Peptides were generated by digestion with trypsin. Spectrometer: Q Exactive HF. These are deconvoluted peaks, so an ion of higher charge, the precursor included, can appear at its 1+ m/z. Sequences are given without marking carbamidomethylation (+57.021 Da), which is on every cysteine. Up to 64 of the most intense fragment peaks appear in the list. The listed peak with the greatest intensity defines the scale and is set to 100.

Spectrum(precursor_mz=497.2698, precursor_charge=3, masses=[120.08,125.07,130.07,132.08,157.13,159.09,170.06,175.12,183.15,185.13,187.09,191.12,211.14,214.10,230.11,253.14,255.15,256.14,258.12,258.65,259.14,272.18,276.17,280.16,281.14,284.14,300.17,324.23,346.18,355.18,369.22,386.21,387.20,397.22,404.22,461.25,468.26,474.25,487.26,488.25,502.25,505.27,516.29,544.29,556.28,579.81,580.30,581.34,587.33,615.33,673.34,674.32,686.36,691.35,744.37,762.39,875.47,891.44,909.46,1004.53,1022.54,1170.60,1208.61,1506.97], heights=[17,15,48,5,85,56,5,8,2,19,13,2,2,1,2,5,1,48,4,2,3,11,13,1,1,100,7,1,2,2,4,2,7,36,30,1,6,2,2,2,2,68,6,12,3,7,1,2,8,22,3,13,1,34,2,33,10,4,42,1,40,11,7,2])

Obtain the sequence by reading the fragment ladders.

The precursor at m/z 497.2698 with charge 3+ has a neutral mass of 1488.788 Da.

The y ions, taken from the C-terminus, build up from water plus a proton (19.018):
y1 175.12: +156.10 = R
y2 276.17: +101.05 = T
y3 404.22: +128.05 = Q
y4 505.27: +101.05 = T
y5 691.35: +186.08 = W
y6 762.39: +71.04 = A
y7 909.46: +147.07 = F
y8 1022.54: +113.08 = L/I
y9 1208.61: +186.07 = W
Gap from the last y ion to MH+: 281.18 = a gap that this step does not resolve

b series, read from the N-terminus, beginning at a proton (1.007):
b2 185.13: +184.12 = a gap that could be A + L/I
b4 468.26: +283.13 = a gap that could be P + W
b5 581.34: +113.08 = L/I

The complement of y 1208.61 lies 97.06 from b 185.13: P

Together the steps give [184.12 Da]PWLFAWTQTR, with each open stretch written as its mass. Leu and Ile weigh the same, so both are written L.

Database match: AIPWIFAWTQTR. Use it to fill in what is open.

184.12: AI, 184.121 by calculation
Total: 1488.788 Da calculated, 1488.788 Da from the precursor.

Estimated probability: 99%
Annotated peaks:
120.08 → imm F
157.13 → a2
159.09 → imm W
175.12 → y1
183.15 → internal IP-CO
185.13 → b2
211.14 → internal IP
230.11 → internal TQ
253.14 → y4²⁺
256.14 → internal PW-CO
258.12 → internal AW
259.14 → y2-NH3
272.18 → internal WI-CO
276.17 → y2
284.14 → internal PW
300.17 → internal WI
346.18 → y5²⁺
386.21 → y3-H2O
397.22 → internal IPW
404.22 → y3
468.26 → b4
487.26 → y4-H2O
488.25 → y4-NH3
505.27 → y4
544.29 → internal PWIF
581.34 → b5
615.33 → internal PWIFA
673.34 → y5-H2O
674.32 → y5-NH3
691.35 → y5
744.37 → y6-H2O
762.39 → y6
891.44 → y7-H2O
909.46 → y7
1004.53 → y8-H2O
1022.54 → y8
1208.61 → y9